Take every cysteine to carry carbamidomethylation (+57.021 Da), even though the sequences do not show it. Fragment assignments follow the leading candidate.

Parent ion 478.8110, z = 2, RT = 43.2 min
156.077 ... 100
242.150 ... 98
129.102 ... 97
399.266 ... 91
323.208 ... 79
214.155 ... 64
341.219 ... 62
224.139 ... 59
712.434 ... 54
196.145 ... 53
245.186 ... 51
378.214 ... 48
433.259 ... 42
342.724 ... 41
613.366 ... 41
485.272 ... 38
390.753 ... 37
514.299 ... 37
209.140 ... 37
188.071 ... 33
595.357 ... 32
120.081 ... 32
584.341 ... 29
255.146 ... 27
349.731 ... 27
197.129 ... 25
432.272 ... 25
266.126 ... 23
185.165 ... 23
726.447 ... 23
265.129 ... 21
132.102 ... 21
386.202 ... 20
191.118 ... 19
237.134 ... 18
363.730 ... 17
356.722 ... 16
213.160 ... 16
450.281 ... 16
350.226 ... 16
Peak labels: y1 = 132.102 | y2 = 245.186 | b4 = 386.202 | b5 = 514.299 | b6 = 613.366 | b7 = 712.434 | b7^2+ = 356.722 | b6-H2O = 595.357
Suggested sequence: KGEAKVVLL
Est. probability: 0.99
Chemical formula: C44H81N11O12 | Calculated monoisotopic mass: 955.6066 Da | Precursor error: +0.9 ppm | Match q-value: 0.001 | Source protein: Synaptobrevin homolog YKT6 (YKT6, O15498) | Species: Homo sapiens | Precursor neutral mass: 955.607 Da

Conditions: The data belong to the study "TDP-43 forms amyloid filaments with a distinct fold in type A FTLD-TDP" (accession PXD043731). Organism of origin: Homo sapiens. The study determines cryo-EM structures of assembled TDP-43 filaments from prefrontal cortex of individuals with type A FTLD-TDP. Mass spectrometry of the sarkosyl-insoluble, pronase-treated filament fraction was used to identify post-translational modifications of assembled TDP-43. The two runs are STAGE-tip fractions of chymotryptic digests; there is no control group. Digest: chymotrypsin. Run on Orbitrap Eclipse, fragmented with HCD.